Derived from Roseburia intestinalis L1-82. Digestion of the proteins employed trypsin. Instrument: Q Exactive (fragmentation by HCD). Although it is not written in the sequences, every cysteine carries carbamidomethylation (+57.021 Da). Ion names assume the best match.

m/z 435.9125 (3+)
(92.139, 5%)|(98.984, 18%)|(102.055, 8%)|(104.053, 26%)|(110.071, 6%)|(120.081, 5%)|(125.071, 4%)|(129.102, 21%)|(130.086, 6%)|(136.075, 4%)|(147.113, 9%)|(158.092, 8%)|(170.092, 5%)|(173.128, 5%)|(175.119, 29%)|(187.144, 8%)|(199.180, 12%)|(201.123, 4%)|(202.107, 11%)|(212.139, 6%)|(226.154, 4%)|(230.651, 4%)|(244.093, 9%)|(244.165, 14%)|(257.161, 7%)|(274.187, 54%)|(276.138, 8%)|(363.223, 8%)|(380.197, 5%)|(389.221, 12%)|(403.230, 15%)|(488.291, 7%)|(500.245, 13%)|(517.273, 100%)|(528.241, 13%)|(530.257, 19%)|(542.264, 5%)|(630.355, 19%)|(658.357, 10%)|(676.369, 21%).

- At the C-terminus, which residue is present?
  Arginine, symbol R.

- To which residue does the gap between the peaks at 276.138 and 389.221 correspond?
  The residue matching the gap of 113.083 is leucine or isoleucine (L/I), residue mass 113.084.

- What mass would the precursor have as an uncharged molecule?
  In daltons, 1304.716, from (m/z − 1.00728) × 3.

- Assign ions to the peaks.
    175.119 y1+
  274.187 y2+
  403.230 y3+
  517.273 y4+
  630.355 y5+
  276.138 b2+
  389.221 b3+
  488.291 b4+
  676.369 b6+
  158.092 y1-NH3+
  257.161 y2-NH3+
  500.245 y4-NH3+
  212.139 b2-CH4SO+
  658.357 b6-H2O+
  244.093 int. NE
  102.055 immonium E
  104.053 immonium M

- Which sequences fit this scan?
  1. M(ox)KIVSTINEVR (prob. 0.99)

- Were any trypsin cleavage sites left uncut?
  Cleavage was missed after K2, for a total of 1.

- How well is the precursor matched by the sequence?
  The theoretical m/z is 435.9114, which gives an error of +2.6 ppm.

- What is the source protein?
  Pantothenate synthetase (panC, C7GCJ0), residues 1 to 11.